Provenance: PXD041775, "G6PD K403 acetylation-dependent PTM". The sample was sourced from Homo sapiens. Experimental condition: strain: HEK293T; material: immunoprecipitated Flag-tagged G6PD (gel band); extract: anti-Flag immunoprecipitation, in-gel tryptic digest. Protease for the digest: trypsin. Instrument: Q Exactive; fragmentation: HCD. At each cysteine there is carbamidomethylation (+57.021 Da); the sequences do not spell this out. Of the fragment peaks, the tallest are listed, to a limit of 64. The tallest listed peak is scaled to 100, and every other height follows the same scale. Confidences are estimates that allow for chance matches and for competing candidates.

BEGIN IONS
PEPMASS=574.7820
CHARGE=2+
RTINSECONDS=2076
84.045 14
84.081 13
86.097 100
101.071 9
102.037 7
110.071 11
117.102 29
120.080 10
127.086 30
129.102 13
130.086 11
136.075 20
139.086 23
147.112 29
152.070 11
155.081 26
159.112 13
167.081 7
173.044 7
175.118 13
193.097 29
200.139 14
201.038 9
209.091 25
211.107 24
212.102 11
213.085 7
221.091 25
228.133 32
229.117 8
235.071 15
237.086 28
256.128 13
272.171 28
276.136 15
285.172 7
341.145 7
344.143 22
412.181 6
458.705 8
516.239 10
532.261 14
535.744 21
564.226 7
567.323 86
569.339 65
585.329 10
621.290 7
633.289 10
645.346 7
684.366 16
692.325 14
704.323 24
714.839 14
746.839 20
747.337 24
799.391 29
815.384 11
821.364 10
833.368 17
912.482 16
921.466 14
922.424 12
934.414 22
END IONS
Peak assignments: none made
Candidate peptides: no reliable match
Neutral mass: 1147.549 Da